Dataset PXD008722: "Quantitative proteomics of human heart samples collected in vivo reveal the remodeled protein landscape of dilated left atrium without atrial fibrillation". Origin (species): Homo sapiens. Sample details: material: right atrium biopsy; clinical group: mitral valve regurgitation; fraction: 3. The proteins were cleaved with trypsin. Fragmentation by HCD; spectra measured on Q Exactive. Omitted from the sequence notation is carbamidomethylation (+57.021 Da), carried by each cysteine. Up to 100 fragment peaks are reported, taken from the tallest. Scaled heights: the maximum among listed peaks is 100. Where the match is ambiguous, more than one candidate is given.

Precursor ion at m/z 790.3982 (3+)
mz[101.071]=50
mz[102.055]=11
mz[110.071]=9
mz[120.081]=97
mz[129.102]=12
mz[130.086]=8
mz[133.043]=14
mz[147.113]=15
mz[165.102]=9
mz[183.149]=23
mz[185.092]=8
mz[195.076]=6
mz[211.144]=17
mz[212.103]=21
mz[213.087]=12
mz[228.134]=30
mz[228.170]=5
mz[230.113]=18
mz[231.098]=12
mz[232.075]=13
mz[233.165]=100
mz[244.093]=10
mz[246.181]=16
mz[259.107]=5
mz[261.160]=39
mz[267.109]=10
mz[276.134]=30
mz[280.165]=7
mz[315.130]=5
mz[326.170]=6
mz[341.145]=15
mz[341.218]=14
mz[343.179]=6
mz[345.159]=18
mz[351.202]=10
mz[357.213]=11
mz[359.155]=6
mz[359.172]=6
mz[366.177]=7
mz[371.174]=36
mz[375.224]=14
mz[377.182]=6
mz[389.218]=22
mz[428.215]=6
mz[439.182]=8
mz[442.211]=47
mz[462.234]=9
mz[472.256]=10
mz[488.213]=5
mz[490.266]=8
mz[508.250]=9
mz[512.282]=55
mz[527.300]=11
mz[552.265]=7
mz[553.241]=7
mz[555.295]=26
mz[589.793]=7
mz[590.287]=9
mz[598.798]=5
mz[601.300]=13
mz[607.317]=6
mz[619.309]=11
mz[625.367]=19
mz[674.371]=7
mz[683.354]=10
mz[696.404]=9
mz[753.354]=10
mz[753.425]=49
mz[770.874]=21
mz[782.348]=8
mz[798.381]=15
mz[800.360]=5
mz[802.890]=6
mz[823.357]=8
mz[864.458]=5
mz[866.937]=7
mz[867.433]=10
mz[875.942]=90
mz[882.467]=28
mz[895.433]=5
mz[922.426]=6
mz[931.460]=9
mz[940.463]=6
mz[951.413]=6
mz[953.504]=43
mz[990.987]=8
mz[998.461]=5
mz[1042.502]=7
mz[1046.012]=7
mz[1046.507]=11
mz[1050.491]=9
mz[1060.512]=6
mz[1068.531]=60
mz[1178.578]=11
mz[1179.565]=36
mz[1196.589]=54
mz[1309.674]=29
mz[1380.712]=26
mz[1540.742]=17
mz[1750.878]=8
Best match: LFQTEPLCAIQDAEGAIHEVK
How sure: confident
Mods: only the fixed ones | Intensity explained: 85% | Bonds covered: 18 of 20 | Protein's organism: Homo sapiens | Neutral mass: 2368.173 Da | Residues the ladder does not order: L1-F2, P6-L7
Peaks accounted for: 101.07 is imm. Q, 102.06 is imm. E, 110.07 is imm. H, 120.08 is imm. F, 129.10 is y1-H2O, 130.09 is y1-NH3, 133.04 is imm. C(cam), 147.11 is y1, 183.15 is internal PL-CO, 211.14 is internal PL, 212.10 is internal QT-H2O, 213.09 is internal TE-H2O, 228.17 is y2-H2O, 230.11 is internal QT, 231.10 is internal TE, 232.08 is internal CA, 233.17 is a2, 244.09 is internal QD, 246.18 is y2, 261.16 is b2, 267.11 is internal HE, 276.13 is internal FQ, 315.13 is internal QDA, 341.15 is internal QTE-H2O, 345.16 is internal LCA, 357.21 is y3-H2O, 359.16 is internal QTE, 359.17 is internal FQT-H2O, 366.18 is internal HEV, 371.17 is internal PLC, 375.22 is y3, 377.18 is internal FQT, 389.22 is b3, 428.22 is internal AIQD, 442.21 is internal PLCA, 472.26 is b4-H2O, 490.27 is b4, 512.28 is y4, 555.30 is internal PLCAI, 589.79 is y11-H2O++, 590.29 is y11-NH3++, 598.80 is y11++, 601.30 is b5-H2O, 619.31 is b5, 625.37 is y5, 683.35 is internal PLCAIQ, 696.40 is y6, 753.43 is y7, 770.87 is y14++, 864.46 is y8-H2O, 866.94 is y16-H2O++, 867.43 is y16-NH3++, 875.94 is y16++, 882.47 is y8, 931.46 is y17-H2O++, 940.46 is y17++, 953.50 is y9, 990.99 is y18++, 1042.50 is b9-H2O, 1046.01 is y19-H2O++, 1046.51 is y19-NH3++, 1060.51 is b9, 1068.53 is y10, 1178.58 is y11-H2O, 1179.57 is y11-NH3, 1196.59 is y11, 1309.67 is y12, 1380.71 is y13, 1540.74 is y14, 1750.88 is y16